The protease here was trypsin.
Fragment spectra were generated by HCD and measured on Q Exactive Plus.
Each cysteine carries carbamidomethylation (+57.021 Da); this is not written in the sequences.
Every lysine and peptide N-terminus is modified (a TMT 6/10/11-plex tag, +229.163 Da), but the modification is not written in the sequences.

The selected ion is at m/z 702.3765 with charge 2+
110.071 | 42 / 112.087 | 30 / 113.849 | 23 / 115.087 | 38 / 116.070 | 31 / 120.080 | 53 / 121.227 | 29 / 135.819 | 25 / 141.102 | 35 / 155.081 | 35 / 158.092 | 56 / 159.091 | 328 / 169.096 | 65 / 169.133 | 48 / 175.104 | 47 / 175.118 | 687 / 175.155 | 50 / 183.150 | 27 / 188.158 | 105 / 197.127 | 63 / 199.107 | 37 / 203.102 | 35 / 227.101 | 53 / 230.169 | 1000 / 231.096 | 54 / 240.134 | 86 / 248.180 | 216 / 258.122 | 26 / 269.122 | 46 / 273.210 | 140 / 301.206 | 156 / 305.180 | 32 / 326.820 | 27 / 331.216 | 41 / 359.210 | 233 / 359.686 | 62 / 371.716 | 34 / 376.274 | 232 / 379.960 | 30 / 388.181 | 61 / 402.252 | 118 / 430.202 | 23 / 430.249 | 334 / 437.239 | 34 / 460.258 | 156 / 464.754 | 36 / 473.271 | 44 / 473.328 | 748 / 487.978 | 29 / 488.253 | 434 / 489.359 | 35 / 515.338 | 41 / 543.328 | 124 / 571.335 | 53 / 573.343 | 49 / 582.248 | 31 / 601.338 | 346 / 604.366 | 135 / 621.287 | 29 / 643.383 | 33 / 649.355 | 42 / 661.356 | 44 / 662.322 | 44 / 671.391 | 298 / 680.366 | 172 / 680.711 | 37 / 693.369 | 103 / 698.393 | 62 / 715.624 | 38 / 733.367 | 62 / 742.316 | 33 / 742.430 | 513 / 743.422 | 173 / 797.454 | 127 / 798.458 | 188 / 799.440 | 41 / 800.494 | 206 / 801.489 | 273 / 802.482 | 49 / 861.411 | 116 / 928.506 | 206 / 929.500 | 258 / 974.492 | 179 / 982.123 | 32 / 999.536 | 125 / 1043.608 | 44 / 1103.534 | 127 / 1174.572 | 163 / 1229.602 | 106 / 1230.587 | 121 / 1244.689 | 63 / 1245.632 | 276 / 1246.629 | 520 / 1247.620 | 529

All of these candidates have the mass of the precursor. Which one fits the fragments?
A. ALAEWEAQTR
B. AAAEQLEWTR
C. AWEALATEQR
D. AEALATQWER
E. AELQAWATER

E

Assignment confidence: 0.99
Explained peaks: 112.087 = immonium R-NH3; 158.092 = y1-NH3; 159.091 = immonium W; 175.118 = y1; 230.169 = intact tag; 273.210 = a1; 301.206 = b1; 388.181 = y3-NH3; 402.252 = a2; 430.249 = b2; 515.338 = a3; 543.328 = b3; 662.322 = y5; 671.391 = b4; 693.369 = p-H2O++; 733.367 = y6; 742.430 = b5; 861.411 = y7; 928.506 = b6; 974.492 = y8; 999.536 = b7; 1103.534 = y9